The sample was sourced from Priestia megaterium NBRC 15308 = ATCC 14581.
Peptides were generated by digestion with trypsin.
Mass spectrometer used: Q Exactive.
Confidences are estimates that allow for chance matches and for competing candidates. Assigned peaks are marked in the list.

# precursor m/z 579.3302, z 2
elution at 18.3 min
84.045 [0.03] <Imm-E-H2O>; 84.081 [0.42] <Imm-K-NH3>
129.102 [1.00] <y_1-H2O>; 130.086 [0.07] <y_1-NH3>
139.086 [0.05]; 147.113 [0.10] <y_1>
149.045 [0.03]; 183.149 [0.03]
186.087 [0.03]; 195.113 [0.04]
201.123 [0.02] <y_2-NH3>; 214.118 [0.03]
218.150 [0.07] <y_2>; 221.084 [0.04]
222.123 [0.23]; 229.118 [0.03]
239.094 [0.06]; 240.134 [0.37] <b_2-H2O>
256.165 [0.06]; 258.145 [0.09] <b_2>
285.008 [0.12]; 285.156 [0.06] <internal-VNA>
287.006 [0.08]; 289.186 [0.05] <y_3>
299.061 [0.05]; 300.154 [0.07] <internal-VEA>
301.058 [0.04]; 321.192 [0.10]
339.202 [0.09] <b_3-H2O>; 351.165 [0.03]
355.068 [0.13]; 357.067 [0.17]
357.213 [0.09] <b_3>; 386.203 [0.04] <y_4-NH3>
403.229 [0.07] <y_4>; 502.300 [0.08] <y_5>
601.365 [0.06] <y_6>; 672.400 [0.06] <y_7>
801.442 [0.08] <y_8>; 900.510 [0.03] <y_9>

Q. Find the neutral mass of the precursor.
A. The calculation (m/z − 1.00728) × 2 returns 1156.646 Da.

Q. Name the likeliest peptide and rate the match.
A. EKVEAVVNAAK
How sure: 0.99
Runners-up: none close